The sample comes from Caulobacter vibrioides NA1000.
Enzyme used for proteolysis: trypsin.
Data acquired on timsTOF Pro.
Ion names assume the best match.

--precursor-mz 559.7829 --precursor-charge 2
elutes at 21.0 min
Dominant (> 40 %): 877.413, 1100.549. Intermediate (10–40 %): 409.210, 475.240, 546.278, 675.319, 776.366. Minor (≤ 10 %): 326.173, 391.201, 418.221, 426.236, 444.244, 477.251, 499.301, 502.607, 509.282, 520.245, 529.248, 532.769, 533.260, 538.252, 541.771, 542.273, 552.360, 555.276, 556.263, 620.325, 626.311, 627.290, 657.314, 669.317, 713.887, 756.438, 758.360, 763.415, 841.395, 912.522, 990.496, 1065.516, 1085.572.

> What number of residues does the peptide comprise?
Residue count: 10.

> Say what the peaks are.
  877.413 y8
  675.319 y6
  776.366 y7
  546.278 y5
  475.240 y4
  326.173 b3-17
  418.221 y3
  990.496 y9
  555.276 b5-18
  426.236 b4-18
  556.263 b5-17
  758.360 y7-18
  529.248 y5-17
  626.311 b6-18
  657.314 y6-18
  444.244 b4

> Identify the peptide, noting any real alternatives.
QITTEAGWGR - 99%